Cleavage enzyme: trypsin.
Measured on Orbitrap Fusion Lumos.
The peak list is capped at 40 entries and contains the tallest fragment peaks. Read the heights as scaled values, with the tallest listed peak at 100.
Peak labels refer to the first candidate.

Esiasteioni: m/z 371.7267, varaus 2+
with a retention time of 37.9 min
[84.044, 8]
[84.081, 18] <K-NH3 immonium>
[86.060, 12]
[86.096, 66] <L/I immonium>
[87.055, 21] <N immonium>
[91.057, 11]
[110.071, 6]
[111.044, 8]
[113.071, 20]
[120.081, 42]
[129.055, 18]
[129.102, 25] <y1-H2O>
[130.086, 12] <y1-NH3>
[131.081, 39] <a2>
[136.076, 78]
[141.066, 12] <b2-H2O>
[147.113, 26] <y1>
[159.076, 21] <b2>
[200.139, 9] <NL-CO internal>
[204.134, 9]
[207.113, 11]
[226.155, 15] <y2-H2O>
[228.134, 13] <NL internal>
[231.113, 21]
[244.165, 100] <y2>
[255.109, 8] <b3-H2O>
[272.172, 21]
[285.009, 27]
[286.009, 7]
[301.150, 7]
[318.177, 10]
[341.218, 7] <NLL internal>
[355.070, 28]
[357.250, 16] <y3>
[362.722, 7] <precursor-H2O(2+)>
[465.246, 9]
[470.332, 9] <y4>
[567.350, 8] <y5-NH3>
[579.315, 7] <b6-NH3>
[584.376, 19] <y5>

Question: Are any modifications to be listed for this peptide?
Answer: No reportable modification.

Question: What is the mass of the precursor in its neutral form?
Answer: 741.439 Da, calculated as (m/z − 1.00728) × 2.

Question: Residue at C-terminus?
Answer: Lysine, K.

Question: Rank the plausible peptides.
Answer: GTNLLPK
ID confidence: firm

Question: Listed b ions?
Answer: b2.

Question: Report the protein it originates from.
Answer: 60S ribosomal protein L32, putative (EHI_188940, C4M2W1), residues 49 to 55 (shared; other genes: 2).

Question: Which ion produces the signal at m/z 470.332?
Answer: The peak at m/z 470.332 belongs to y4, i.e. the last 4 residues (LLPK), charge 1+.

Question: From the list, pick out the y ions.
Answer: y1, y2, y3, y4 and y5.